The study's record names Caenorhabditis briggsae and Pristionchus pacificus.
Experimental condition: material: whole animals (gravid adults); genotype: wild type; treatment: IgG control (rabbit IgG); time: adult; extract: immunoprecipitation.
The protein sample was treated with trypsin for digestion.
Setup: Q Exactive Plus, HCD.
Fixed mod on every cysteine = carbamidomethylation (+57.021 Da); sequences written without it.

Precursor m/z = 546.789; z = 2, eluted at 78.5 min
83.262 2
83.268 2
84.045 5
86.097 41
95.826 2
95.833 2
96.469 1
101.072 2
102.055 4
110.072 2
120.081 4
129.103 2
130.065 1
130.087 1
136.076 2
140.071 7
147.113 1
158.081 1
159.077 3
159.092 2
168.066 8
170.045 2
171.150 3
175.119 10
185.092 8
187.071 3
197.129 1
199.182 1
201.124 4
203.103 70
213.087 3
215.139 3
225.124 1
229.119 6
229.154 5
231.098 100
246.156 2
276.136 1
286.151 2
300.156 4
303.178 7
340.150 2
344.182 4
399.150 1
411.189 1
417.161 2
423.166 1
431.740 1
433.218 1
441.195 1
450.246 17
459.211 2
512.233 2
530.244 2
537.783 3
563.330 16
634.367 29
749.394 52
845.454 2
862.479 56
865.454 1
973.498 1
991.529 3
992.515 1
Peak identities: 84.045 [imm(E-H2O)]; 86.097 [imm(L/I)]; 101.072 [imm(Q)]; 102.055 [imm(E)]; 120.081 [imm(F)]; 159.077 [int(DA-CO)]; 175.119 [y1]; 187.071 [int(DA)]; 201.124 [int(ID-CO)]; 203.103 [a2]; 213.087 [b2-H2O]; 229.119 [int(ID)]; 231.098 [b2]; 276.136 [int(FQ)]; 286.151 [y2-NH3]; 300.156 [int(IDA)]; 303.178 [y2]; 344.182 [b3]; 431.740 [y7++]; 433.218 [y3-NH3]; 441.195 [b4-H2O]; 450.246 [y3]; 459.211 [b4]; 512.233 [b5-H2O]; 530.244 [b5]; 537.783 [p-H2O++]; 563.330 [y4]; 634.367 [y5]; 749.394 [y6]; 845.454 [y7-NH3]; 862.479 [y7]; 991.529 [y8]
Proposed sequence: TEIDALFQR (near certain, 99%)
Modifications: none; Elemental formula: C48H77N13O16; Calculated mass: 1091.5611 Da; Intensity explained: 86%; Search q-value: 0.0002